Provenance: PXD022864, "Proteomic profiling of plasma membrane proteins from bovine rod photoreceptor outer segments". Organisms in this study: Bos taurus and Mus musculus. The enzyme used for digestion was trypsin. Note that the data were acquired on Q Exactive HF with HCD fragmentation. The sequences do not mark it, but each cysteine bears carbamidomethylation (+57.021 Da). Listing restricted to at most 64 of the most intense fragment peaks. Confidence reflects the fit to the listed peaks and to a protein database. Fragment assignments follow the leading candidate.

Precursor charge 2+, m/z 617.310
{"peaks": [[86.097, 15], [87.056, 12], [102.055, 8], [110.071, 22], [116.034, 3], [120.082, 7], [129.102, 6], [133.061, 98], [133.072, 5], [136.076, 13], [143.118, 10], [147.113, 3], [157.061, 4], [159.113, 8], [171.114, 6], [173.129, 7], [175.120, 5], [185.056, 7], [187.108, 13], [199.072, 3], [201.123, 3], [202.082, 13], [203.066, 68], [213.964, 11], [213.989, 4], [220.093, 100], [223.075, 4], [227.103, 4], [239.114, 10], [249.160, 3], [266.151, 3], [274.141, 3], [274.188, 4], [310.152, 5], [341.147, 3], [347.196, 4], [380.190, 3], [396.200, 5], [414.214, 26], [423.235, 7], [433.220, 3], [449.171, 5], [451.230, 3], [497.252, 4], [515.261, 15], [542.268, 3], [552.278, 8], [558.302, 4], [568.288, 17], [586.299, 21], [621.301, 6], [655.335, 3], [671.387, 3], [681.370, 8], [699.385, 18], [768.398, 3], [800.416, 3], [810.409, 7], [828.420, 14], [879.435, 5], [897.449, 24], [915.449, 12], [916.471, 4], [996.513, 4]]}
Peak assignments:
imm(L/I)	86.097
imm(N)	87.056
imm(E)	102.055
imm(H)	110.071
y1-17	116.034
y1	133.061
imm(Y)	136.076
internal-SV-28	159.113
internal-SV	187.108
y2-18	202.082
y2-17	203.066
y2	220.093
internal-HT	239.114
a2	249.160
internal-SVS	274.141
internal-HTA	310.152
b3-18	396.200
b3	414.214
internal-LHTA	423.235
b4-18	497.252
b4	515.261
a5	558.302
b5-18	568.288
b5	586.299
a6	671.387
b6-18	681.370
b6	699.385
b7-18	810.409
b7	828.420
b8-18	897.449
b8	915.449
b9-18	996.513
Candidate sequences:
1) YLHTALESVSN, probability 0.99
Modifications: none | Molecular formula: C54H84N14O19 | Calculated mass: 1232.6037 Da | Measured neutral mass: 1232.605 Da | Cleavage: one end was not made by the enzyme